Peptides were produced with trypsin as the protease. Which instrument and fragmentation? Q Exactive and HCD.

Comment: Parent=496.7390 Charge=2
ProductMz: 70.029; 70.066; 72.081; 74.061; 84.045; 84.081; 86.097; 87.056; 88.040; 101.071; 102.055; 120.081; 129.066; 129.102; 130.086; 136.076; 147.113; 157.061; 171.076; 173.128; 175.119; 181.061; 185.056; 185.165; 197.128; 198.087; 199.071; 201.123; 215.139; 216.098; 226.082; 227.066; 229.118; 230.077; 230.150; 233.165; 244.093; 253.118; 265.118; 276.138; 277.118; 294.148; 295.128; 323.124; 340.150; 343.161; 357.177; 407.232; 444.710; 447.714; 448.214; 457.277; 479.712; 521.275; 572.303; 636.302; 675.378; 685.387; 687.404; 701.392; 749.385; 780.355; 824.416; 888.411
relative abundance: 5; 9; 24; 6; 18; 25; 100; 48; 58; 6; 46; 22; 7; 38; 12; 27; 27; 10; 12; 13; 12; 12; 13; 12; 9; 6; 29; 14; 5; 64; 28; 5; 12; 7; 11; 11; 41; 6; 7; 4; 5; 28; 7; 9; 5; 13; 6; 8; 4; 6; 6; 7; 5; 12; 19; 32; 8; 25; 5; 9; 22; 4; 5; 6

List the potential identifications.
NELDNLM[Oxidation]K
Estimated confidence: almost certain, 99%

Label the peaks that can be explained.
84.05: immonium E-H2O
84.08: immonium K-NH3
86.10: immonium L/I
87.06: a1
88.04: immonium D
102.06: immonium E
129.10: y1-H2O
130.09: y1-NH3
147.11: y1
201.12: internal LD-CO
216.10: a2
226.08: b2-H2O
227.07: b2-NH3
229.12: internal LD
230.08: internal DN
230.15: y2-CH4SO
244.09: b2
276.14: y2-H2O
277.12: y2-NH3
294.15: y2
340.15: b3-NH3
343.16: internal LDN
357.18: b3
407.23: y3
457.28: y4-CH4SO
521.28: y4
572.30: y5-CH4SO
636.30: y5
685.39: y6-CH4SO
749.39: y6